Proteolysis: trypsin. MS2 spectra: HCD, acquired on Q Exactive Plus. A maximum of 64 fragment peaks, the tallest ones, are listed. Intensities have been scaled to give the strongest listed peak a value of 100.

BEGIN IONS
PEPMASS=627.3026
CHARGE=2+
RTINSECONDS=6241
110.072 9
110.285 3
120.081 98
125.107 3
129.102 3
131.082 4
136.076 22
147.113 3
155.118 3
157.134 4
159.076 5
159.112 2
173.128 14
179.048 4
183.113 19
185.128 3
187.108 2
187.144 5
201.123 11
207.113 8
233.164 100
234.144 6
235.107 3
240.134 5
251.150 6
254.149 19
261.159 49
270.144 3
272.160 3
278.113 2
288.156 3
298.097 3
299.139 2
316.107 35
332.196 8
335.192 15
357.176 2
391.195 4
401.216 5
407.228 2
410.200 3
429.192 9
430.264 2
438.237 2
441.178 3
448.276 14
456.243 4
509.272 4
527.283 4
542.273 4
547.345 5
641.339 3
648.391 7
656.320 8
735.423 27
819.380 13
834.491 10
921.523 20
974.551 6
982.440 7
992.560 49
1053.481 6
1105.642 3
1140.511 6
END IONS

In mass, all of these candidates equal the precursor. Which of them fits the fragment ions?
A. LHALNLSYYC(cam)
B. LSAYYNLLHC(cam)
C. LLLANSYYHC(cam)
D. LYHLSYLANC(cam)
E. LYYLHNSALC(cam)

B, namely LSAYYNLLHC(cam).

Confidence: 0.99
Peak identities: 110.07: imm(H), 136.08: imm(Y), 173.13: a2, 179.05: y1, 183.11: b2-H2O, 201.12: b2, 254.15: b3-H2O, 272.16: b3, 298.10: y2-H2O, 316.11: y2, 391.20: internal YNL, 429.19: y3, 441.18: internal YYN, 542.27: y4, 656.32: y5, 819.38: y6, 982.44: y7, 1053.48: y8, 1140.51: y9